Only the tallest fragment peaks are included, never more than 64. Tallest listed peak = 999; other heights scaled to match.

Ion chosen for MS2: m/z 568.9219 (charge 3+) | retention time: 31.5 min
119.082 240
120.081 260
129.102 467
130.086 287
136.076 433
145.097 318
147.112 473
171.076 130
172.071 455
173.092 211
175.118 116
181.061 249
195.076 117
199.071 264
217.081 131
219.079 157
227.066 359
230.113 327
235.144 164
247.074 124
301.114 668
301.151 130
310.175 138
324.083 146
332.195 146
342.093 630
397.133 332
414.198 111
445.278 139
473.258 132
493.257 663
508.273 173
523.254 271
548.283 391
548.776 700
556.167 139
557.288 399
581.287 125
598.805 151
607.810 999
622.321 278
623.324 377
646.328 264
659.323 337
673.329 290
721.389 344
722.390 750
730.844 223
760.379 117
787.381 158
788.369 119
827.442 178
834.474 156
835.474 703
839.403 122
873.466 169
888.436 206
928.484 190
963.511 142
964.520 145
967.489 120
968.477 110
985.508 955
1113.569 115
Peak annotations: {"129.102": "y1-H2O", "130.086": "y1-NH3", "136.076": "imm. Y", "147.112": "y1", "217.081": "a2", "219.079": "internal DM-CO", "227.066": "b2-H2O", "230.113": "internal TQ", "247.074": "internal DM", "310.175": "y2", "342.093": "b3-H2O", "493.257": "y8²⁺", "508.273": "y4", "548.283": "y9-H2O²⁺", "548.776": "y9-NH3²⁺", "557.288": "y9²⁺", "598.805": "y10-H2O²⁺", "607.810": "y10²⁺", "673.329": "y11²⁺", "730.844": "y12²⁺", "827.442": "y6", "928.484": "y7", "967.489": "y8-H2O", "968.477": "y8-NH3", "985.508": "y8", "1113.569": "y9"}
Interpretation: EDDMTQGTYRPTYK (confidence 99%)
PTMs: none
Mass error: -1.3 ppm
Backbone bonds with an ion: 10 of 13
Measured neutral mass: 1703.744 Da
Order not fixed by the main ion series: E1-D2, Y9-R10, P11-T12
Likely also present: NGEIVVGSTMK/2 at m/z 567.79, with b2 172.071, b3 301.114, b4 414.198, y5 523.254, y6 622.321, y7 721.389, y8 834.474, y9 963.511

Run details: The biological source of the sample is Maribacter sp. MAR_2009_72. Sample conditions: strain: MAR_2009_72 (DSM 29384); material: cells; medium: HaHa_100V with 0.3 g/L casamino acids; treatment: galactose; dose: 2 g/L; time: harvest at OD600 0.25. Enzymatic digestion was performed using trypsin. MS2 spectra: HCD, acquired on Q Exactive HF.